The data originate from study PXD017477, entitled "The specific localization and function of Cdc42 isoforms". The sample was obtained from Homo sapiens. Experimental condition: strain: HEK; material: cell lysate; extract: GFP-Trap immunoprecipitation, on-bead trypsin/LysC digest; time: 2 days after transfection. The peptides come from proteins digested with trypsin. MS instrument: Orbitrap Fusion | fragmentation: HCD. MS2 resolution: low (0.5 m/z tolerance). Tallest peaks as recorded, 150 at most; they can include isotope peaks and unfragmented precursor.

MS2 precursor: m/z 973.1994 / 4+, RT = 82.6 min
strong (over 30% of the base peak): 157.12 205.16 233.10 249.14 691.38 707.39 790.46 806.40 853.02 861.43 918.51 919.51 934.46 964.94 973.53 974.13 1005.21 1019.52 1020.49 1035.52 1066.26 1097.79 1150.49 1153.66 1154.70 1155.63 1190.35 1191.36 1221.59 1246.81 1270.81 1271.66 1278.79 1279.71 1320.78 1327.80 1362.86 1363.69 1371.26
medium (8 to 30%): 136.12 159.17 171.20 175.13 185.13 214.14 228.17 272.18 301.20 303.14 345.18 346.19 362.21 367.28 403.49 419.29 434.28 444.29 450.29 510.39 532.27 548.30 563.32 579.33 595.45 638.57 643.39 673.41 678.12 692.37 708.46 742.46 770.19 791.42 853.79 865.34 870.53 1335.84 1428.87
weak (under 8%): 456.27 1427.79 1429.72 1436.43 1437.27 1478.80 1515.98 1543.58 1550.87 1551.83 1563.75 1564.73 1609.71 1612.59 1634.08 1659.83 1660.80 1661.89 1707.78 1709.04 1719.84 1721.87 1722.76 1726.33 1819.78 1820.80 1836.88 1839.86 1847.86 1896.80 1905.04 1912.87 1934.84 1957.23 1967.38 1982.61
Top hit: TM[+15.9949]IGEPMNFVHLTHIGSGEMGAGDGLAMTGAVQEQMR - 55%; alternatively TMIGEPMNFVHLTHIGSGEM[+15.9949]GAGDGLAMTGAVQEQMR - 20%; alternatively TMIGEPM[+15.9949]NFVHLTHIGSGEMGAGDGLAMTGAVQEQMR - 15%
The fragments leave the site open.
Protein match: CDC42 small effector protein 1 (CDC42SE1, Q9NRR8)
Protein positions: 28-64
Species: Homo sapiens
Precursor neutral mass: 3888.768 Da
Identified fragments, taking the likeliest candidate: 918.51 -> y8, 1019.52 -> y9, 249.14 -> b2, 1278.79 -> b25++, 919.51 -> y8 13C, 1150.49 -> y10, 853.02 -> b25+++, 1221.59 -> y11, 1020.49 -> y9 13C, 691.38 -> y5, 861.43 -> y7, 790.46 -> y6, 157.12 -> y1-H2O, 1005.21 -> y20++, 175.13 -> y1, 563.32 -> y4, 346.19 -> y5++, 692.37 -> y5 13C, 362.21 -> b3, 510.39 -> y9++, 791.42 -> y6 13C, 434.28 -> y3, 345.18 -> b3-NH3, 548.30 -> b5, 419.29 -> b4, 673.41 -> y5-H2O, 1563.75 -> y15, 1564.73 -> y15 13C, 1550.87 -> b31++, 1436.43 -> b28++